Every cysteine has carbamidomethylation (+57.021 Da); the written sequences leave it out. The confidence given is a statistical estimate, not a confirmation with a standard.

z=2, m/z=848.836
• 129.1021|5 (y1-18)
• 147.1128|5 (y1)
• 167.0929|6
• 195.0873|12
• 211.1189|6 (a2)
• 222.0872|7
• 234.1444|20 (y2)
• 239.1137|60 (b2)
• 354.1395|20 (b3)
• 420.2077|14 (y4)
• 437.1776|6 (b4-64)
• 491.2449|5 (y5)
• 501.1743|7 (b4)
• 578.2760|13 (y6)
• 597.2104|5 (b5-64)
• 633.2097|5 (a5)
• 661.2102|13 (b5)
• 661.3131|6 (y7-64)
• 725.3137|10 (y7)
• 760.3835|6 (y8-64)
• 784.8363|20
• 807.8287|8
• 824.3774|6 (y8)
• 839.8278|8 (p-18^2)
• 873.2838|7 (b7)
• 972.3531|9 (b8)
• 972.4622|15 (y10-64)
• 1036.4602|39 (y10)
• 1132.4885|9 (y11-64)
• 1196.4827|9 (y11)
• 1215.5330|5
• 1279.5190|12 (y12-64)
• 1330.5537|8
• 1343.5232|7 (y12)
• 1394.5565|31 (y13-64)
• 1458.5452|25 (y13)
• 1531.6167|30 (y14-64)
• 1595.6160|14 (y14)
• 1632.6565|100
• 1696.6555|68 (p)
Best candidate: THDM[Oxidation]CPDVM[Oxidation]SAGESK (prob. 0.99)
PTMs: oxidation on M4 and oxidation on M9 | Chemical formula: C65H105N19O28S3 | Calculated mass: 1695.6539 Da | Bond coverage: 12 of 14 | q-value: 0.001

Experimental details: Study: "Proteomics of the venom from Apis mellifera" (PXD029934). Organism of origin: Apis mellifera. Sample conditions: material: crude venom. Enzyme used for proteolysis: trypsin. Tandem mass spectra were obtained on Q Exactive HF-X.